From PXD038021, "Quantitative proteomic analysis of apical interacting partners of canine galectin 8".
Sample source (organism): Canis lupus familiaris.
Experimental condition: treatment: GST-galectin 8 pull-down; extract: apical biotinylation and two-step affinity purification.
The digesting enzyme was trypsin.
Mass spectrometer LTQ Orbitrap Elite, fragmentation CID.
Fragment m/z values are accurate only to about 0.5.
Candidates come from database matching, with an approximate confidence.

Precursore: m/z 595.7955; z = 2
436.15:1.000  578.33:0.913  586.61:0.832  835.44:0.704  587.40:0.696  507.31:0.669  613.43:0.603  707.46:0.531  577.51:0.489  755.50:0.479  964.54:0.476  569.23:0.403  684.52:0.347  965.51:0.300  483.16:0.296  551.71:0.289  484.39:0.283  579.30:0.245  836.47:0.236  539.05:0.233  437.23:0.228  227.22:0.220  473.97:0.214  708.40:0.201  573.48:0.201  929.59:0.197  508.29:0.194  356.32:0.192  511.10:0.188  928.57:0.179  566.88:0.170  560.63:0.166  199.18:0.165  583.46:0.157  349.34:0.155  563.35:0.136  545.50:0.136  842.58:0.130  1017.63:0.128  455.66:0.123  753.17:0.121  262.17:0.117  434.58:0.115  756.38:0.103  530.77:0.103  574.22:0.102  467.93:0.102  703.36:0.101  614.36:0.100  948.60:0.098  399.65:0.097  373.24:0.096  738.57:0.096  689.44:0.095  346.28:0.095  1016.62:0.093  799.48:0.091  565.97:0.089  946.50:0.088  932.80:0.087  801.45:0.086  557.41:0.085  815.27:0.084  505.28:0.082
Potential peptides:
- LLEQEAASC(pam)R | good, 90%
Modified residues: propionamide on C9
Formula: C48H83N15O18S
Calculated mass: 1189.5761 Da
Mass error: +0.3 ppm
Intensity explained: 61%
Backbone bonds with an ion: 8 of 9
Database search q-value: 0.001
Peak identities:
199.18 → a2
227.22 → b2
349.34 → y2
356.32 → b3
436.15 → y3
437.23 → y3 isotope
484.39 → b4
507.31 → y4
508.29 → y4 isotope
578.33 → y5
579.30 → y5 isotope
586.61 → parent-H2O²⁺
613.43 → b5
614.36 → b5 isotope
684.52 → b6
689.44 → y6-H2O
707.46 → y6
708.40 → y6 isotope
755.50 → b7
756.38 → b7 isotope
835.44 → y7
836.47 → y7 isotope
842.58 → b8
946.50 → y8-H2O
964.54 → y8
965.51 → y8 isotope
1016.62 → b9